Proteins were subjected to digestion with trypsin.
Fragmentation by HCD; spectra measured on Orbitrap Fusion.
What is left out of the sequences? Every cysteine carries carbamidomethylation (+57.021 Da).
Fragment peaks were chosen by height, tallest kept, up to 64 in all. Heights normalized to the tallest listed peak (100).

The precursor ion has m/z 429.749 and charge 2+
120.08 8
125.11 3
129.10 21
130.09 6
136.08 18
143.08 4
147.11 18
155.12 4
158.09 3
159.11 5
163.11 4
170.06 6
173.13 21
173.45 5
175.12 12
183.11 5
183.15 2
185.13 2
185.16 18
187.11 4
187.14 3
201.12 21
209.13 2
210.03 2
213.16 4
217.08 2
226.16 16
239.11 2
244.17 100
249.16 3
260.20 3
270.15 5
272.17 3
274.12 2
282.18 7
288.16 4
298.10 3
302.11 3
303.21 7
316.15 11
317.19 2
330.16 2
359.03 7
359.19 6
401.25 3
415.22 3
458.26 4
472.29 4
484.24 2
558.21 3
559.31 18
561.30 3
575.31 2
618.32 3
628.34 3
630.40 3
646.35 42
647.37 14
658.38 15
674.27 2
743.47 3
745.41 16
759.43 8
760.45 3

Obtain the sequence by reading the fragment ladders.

The precursor, m/z 429.749 with charge state 2+, has neutral mass 857.483 Da.

y series, C-terminal residue first, counted from water plus a proton (19.018):
y1 147.11: +128.09 = K
y2 244.17: +97.06 = P
y3 359.19: +115.02 = D
y4 458.26: +99.07 = V
y5 559.31: +101.05 = T
y6 658.38: +99.07 = V
y7 745.41: +87.03 = S
Mass difference, last y ion to MH+: 113.08 = L/I

Peptide matched to the spectrum: LSVTVDPK, computed mass 857.486 Da. The ladders do not distinguish L from I.

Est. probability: 0.99
Fragment annotation: 147.11 [y1] | 244.17 [y2] | 359.19 [y3] | 458.26 [y4] | 559.31 [y5] | 658.38 [y6] | 745.41 [y7] | 201.12 [b2] | 129.10 [y1-H2O] | 130.09 [y1-NH3] | 226.16 [y2-H2O] | 183.11 [b2-H2O] | 282.18 [b3-H2O] | 173.13 [a2] | 159.11 [internal SV-CO] | 187.11 [internal SV] | 270.15 [internal SVT-H2O] | 288.16 [internal SVT] | 316.15 [internal TVD] | 415.22 [internal VTVD]